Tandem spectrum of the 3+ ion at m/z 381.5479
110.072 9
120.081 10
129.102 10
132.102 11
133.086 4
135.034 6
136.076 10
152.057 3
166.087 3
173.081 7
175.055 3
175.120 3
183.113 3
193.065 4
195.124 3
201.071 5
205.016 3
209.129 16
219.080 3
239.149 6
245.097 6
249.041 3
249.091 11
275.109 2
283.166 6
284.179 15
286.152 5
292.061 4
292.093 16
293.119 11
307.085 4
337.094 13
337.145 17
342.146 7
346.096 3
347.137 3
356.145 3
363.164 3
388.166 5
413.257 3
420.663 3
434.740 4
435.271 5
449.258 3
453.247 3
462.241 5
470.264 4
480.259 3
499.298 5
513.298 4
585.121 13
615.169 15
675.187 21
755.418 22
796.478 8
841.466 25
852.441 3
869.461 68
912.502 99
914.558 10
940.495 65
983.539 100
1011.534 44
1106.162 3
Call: RELAERNAAL [good, 95%]
Chemical formula: C47H83N17O16
Calculated monoisotopic mass: 1141.6204 Da
Intensity explained: 56%
Bond coverage: 5 of 9
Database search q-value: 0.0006
Source protein: TSC22 domain family protein 4 (TSC22D4, Q9Y3Q8)
Residues: 349-358
Organism: Homo sapiens
Precursor neutral mass: 1141.622 Da
Order not fixed by the main ion series: R1-E2, L3-R6
What each peak is:
ion	m/z
y1	132.102
b2	286.152
b6	755.418
b7	869.461
b8	940.495
b9	1011.534
b4-NH3	453.247
b7-NH3	852.441
b8-NH3 2+	462.241
a7	841.466
a8	912.502
a9	983.539

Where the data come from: Sampled organism(s): Homo sapiens. The sample: material: primary tumor tissue (large intestine); clinical group: colorectal adenocarcinoma; extract: HLA class I peptides (W6/32 immunoprecipitation). No protease was added before measurement. Mass spectrometer used: Orbitrap Ascend.